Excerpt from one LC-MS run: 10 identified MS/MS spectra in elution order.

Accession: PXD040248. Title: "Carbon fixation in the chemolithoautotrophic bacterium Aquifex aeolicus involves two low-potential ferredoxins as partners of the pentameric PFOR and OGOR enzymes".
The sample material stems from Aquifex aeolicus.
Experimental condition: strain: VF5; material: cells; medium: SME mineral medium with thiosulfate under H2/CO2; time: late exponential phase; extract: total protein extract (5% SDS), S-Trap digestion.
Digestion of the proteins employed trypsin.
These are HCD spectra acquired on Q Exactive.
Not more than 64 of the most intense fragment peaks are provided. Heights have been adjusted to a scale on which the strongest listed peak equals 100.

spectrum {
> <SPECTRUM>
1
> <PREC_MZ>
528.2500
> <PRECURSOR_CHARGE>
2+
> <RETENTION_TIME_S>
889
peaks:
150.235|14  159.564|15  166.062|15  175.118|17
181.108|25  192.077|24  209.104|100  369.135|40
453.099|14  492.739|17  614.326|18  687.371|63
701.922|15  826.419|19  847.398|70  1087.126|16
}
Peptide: AHC[Carbamidomethyl]PESNLK, strong
Monoisotopic mass: 1054.4866 Da; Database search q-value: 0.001; Source protein: 5-methylthioadenosine/S-adenosylhomocysteine deaminase (mtaD, O66851); Order not fixed by the main ion series: P4-K9
Peak assignments:
* 181.108 = a2
* 209.104 = b2
* 369.135 = b3
* 492.739 = y8^2
* 687.371 = y6
* 847.398 = y7

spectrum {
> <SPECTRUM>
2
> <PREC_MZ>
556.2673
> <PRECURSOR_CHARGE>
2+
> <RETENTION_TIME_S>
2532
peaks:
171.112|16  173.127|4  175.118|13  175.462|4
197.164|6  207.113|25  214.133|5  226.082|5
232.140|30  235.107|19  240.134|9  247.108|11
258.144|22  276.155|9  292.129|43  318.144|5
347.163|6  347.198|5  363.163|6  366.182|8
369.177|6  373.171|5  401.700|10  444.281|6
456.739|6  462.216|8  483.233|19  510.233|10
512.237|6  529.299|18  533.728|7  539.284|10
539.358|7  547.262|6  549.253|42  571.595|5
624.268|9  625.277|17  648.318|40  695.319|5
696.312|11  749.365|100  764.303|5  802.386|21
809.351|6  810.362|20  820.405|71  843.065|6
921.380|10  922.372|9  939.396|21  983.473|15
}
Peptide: GAYATVSDAEK, very strong
Monoisotopic mass: 1110.5193 Da; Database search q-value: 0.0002; Source protein: Uncharacterized protein aq_1259 (aq_1259, O67300); Order not fixed by the main ion series: G1-A2, E10-K11
Peak assignments:
* 207.113 = AY-CO internal
* 235.107 = AY internal
* 258.144 = y2-H2O
* 276.155 = y2
* 292.129 = b3
* 347.198 = y3
* 363.163 = b4
* 366.182 = y7-H2O^2
* 373.171 = VSDA internal
* 401.700 = y8-H2O^2
* 462.216 = y4
* 483.233 = y9-H2O^2
* 547.262 = parent-H2O^2
* 549.253 = y5
* 648.318 = y6
* 749.365 = y7
* 802.386 = y8-H2O
* 820.405 = y8
* 983.473 = y9

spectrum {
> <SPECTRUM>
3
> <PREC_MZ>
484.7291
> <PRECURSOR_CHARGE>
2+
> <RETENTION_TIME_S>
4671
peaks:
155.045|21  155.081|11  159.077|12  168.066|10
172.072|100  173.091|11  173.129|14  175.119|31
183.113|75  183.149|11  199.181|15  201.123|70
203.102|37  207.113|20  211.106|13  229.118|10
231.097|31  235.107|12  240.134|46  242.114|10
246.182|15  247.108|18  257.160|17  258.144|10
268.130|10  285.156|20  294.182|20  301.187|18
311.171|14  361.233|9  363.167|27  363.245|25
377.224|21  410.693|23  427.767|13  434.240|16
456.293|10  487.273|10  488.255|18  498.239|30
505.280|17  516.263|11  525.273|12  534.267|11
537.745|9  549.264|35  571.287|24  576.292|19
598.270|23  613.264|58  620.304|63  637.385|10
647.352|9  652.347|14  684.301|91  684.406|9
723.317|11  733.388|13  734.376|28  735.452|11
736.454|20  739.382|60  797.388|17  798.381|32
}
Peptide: GNIADGM[Oxidation]FK, very strong
Monoisotopic mass: 967.4433 Da; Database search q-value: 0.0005; Source protein: Porin (aq_1862, O67714); Order not fixed by the main ion series: G1-N2, G6-M7, F8-K9
Peak assignments:
* 155.045 = b2-NH3
* 172.072 = b2
* 257.160 = a3
* 268.130 = b3-NH3
* 285.156 = b3
* 294.182 = y2
* 434.240 = y4-CH4SO
* 498.239 = y4
* 549.264 = y5-CH4SO
* 613.264 = y5
* 620.304 = y6-CH4SO
* 684.301 = y6
* 733.388 = y7-CH4SO
* 797.388 = y7

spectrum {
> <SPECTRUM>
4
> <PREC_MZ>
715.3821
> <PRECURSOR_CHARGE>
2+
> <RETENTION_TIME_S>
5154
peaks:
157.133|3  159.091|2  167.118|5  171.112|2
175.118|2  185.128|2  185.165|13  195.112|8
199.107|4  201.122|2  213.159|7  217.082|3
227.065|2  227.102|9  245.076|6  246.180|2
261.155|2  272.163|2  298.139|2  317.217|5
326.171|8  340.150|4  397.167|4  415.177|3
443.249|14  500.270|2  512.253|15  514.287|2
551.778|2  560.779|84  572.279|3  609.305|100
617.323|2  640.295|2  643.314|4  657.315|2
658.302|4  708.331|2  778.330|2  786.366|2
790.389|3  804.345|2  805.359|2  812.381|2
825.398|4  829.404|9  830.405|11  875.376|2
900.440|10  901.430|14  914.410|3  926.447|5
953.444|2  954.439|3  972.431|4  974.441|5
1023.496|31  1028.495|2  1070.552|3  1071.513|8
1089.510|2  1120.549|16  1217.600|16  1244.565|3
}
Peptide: IVPPPTTYEDAVK, very strong
Monoisotopic mass: 1428.7500 Da; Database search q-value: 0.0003; Source protein: Peroxiredoxin (aq_858, O67024); Order not fixed by the main ion series: I1-V2, T7-D10, V12-K13
Peak assignments:
* 167.118 = PP-CO internal
* 171.112 = AV internal
* 185.165 = a2
* 195.112 = PP internal
* 199.107 = PT internal
* 213.159 = b2
* 217.082 = ED-CO internal
* 227.065 = ED-H2O internal
* 245.076 = ED internal
* 246.180 = y2
* 317.217 = y3
* 512.253 = y9^2
* 551.778 = y10-H2O^2
* 560.779 = y10^2
* 609.305 = y11^2
* 825.398 = y7
* 926.447 = y8
* 1023.496 = y9
* 1120.549 = y10
* 1217.600 = y11

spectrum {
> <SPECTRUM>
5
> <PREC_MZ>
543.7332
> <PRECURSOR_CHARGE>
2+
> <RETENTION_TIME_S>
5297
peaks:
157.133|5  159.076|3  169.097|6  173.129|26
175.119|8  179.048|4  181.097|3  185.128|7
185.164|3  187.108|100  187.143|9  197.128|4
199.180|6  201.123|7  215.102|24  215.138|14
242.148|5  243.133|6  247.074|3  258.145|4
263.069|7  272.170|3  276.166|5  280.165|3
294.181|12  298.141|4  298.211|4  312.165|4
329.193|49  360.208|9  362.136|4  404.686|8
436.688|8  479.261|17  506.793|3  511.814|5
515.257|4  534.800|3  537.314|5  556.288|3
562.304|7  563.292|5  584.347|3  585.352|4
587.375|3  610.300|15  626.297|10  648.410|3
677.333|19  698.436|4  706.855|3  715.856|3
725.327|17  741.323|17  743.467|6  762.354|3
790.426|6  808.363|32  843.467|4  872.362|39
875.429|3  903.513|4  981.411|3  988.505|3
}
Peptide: DVM[Oxidation]DMGQFK, strong; alternatively DVMDM[Oxidation]GQFK, very weak
The site of the modification is ambiguous.
Monoisotopic mass: 1085.4522 Da; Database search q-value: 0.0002; Source protein: Ferredoxin oxidoreductase beta subunit (forB2, O67230); Order not fixed by the main ion series: D1-V2, G6-Q7, F8-K9
Peak assignments (best match):
* 187.108 = a2
* 215.102 = b2
* 294.181 = y2
* 298.141 = b3-CH4SO
* 362.136 = b3
* 404.686 = y7-CH4SO^2
* 436.688 = y7^2
* 479.261 = y4
* 610.300 = y5
* 725.327 = y6
* 808.363 = y7-CH4SO
* 872.362 = y7

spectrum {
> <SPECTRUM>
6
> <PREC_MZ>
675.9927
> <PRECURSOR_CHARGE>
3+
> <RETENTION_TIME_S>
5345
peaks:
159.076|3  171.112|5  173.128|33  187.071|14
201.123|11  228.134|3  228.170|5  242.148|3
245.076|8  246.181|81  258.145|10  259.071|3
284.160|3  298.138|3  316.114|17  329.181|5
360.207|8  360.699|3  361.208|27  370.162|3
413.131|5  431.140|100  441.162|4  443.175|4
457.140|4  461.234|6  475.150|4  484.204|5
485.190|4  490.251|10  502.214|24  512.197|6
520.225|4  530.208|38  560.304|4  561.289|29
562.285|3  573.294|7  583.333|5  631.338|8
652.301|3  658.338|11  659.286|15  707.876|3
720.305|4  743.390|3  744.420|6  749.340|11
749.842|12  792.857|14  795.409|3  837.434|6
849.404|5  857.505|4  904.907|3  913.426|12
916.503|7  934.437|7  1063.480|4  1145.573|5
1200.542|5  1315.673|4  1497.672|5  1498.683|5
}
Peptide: SLGALSPEAHETIAEAC[Carbamidomethyl]NR, very strong
Monoisotopic mass: 2024.9586 Da; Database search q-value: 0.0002; Source protein: Glutamate synthase [NADPH] large chain (gltB, O67512); Order not fixed by the main ion series: S1-L2, P7-A9, T12-I13, A14-E15, A16-R19
Peak assignments:
* 173.128 = a2
* 201.123 = b2
* 258.145 = b3
* 329.181 = b4
* 502.214 = y4-H2O
* 520.225 = y4
* 720.305 = y6
* 749.340 = y13^2
* 749.842 = y13^2 isotope
* 792.857 = y14^2
* 849.404 = y15^2
* 904.907 = y17-NH3^2
* 913.426 = y17^2
* 934.437 = y8
* 1063.480 = y9
* 1200.542 = y10
* 1497.672 = y13
* 1498.683 = y13 isotope

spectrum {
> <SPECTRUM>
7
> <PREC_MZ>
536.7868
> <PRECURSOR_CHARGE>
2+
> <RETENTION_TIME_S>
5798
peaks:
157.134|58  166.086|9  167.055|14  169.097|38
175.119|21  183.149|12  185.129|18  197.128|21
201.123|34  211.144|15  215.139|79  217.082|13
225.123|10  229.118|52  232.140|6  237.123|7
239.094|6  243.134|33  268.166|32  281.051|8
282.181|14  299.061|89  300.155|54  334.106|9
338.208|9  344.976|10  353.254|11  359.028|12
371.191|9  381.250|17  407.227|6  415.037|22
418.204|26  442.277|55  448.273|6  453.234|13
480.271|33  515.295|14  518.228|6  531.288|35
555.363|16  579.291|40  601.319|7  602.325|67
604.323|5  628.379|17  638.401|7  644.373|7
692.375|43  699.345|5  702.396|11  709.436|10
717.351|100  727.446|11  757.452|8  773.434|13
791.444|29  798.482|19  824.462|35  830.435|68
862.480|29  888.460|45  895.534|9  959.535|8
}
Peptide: ELLDALNER, very strong
Monoisotopic mass: 1071.5560 Da; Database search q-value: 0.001; Order not fixed by the main ion series: E1-L2, N7-E8
Peak assignments:
* 175.119 = y1
* 215.139 = a2
* 225.123 = b2-H2O
* 243.134 = b2
* 300.155 = LDA internal
* 338.208 = b3-H2O
* 418.204 = y3
* 453.234 = b4-H2O
* 531.288 = y4
* 602.325 = y5
* 699.345 = y6-H2O
* 717.351 = y6
* 830.435 = y7

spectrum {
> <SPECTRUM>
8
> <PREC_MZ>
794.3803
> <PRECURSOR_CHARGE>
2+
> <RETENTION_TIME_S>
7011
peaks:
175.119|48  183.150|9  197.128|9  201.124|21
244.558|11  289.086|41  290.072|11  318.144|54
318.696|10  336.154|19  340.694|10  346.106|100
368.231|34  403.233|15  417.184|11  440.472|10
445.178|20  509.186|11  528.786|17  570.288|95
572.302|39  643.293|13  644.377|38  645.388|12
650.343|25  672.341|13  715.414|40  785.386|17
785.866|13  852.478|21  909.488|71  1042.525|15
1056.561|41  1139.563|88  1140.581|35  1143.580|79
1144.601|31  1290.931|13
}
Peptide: [Formyl]-MEGVSFGHAGAIVER, strong
Monoisotopic mass: 1586.7511 Da; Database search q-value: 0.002; Source protein: Succinyl-CoA ligase alpha subunit (sucD1, O67729); Order not fixed by the main ion series: M1-E2, G10-I12, V13-E14
Peak assignments:
* 175.119 = y1
* 289.086 = b2
* 346.106 = b3
* 403.233 = y3
* 417.184 = a4
* 445.178 = b4
* 528.786 = y10^2
* 572.302 = y11^2
* 644.377 = y6
* 650.343 = y13^2
* 715.414 = y7
* 785.386 = parent-H2O^2
* 785.866 = parent-NH3^2
* 852.478 = y8
* 909.488 = y9
* 1056.561 = y10
* 1143.580 = y11

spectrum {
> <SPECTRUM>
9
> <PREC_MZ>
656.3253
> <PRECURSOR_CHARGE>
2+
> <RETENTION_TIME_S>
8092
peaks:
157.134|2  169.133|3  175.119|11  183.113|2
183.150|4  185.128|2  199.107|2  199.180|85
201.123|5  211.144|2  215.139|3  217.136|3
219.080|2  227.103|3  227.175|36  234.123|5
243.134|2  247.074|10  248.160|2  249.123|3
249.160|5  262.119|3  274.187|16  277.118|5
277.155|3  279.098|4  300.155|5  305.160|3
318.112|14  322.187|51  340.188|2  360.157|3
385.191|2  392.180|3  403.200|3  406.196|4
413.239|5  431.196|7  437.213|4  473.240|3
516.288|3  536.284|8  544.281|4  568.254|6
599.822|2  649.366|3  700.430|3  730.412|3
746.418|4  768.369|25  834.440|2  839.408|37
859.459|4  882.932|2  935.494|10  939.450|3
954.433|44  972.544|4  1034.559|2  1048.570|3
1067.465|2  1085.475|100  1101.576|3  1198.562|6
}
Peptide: LIMDALSMDFR, very strong
Monoisotopic mass: 1310.6363 Da; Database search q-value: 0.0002; Source protein: Molybdopterin-synthase adenylyltransferase (moeB, O67348); Order not fixed by the main ion series: L6-S7
Peak assignments:
* 157.134 = AL-CO internal
* 175.119 = y1
* 183.113 = LS-H2O internal
* 185.128 = AL internal
* 199.180 = a2
* 201.123 = LS internal
* 219.080 = SM internal
* 227.175 = b2
* 247.074 = MD internal
* 300.155 = DAL internal
* 305.160 = y2-NH3
* 318.112 = MDA internal
* 322.187 = y2
* 360.157 = IMD internal
* 403.200 = ALSM internal
* 431.196 = IMDA internal
* 437.213 = y3
* 473.240 = b4
* 516.288 = a5
* 544.281 = b5
* 568.254 = y4
* 768.369 = y6
* 839.408 = y7
* 954.433 = y8
* 1067.465 = y9-H2O
* 1085.475 = y9
* 1198.562 = y10

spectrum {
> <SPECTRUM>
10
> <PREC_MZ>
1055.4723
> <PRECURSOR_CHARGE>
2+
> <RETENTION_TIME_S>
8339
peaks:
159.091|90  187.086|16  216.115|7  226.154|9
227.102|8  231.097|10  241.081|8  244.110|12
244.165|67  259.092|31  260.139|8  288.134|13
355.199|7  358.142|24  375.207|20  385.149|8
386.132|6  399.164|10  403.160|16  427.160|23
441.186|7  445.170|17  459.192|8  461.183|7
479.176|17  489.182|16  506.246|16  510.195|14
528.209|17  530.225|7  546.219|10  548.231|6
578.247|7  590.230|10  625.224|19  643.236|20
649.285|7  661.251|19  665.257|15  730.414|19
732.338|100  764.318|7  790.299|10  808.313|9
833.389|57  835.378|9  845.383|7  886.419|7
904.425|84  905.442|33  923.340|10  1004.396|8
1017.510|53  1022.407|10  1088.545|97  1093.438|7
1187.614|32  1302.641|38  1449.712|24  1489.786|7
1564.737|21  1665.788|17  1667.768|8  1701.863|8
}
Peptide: EEWTDFDVAIATPEMMPK, strong
Monoisotopic mass: 2108.9435 Da; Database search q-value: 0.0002; Source protein: Large ribosomal subunit protein uL1 (rplA, O67759); Order not fixed by the main ion series: P13-E14, P17-K18
Peak assignments:
* 159.091 = W immonium
* 226.154 = y2-H2O
* 227.102 = PE internal
* 231.097 = a2
* 241.081 = b2-H2O
* 244.165 = y2
* 259.092 = b2
* 260.139 = WT-CO internal
* 288.134 = WT internal
* 358.142 = PEM internal
* 375.207 = y3
* 385.149 = WTD-H2O internal
* 403.160 = WTD internal
* 427.160 = b3-H2O
* 445.170 = b3
* 459.192 = TPEM internal
* 479.176 = TDFD internal
* 489.182 = PEMM internal
* 506.246 = y4
* 528.209 = b4-H2O
* 546.219 = b4
* 643.236 = b5-H2O
* 661.251 = b5
* 732.338 = y6
* 790.299 = b6-H2O
* 808.313 = b6
* 833.389 = y7
* 886.419 = y8-H2O
* 904.425 = y8
* 923.340 = b7
* 1004.396 = b8-H2O
* 1017.510 = y9
* 1022.407 = b8
* 1088.545 = y10
* 1093.438 = b9
* 1187.614 = y11
* 1302.641 = y12
* 1449.712 = y13
* 1564.737 = y14
* 1665.788 = y15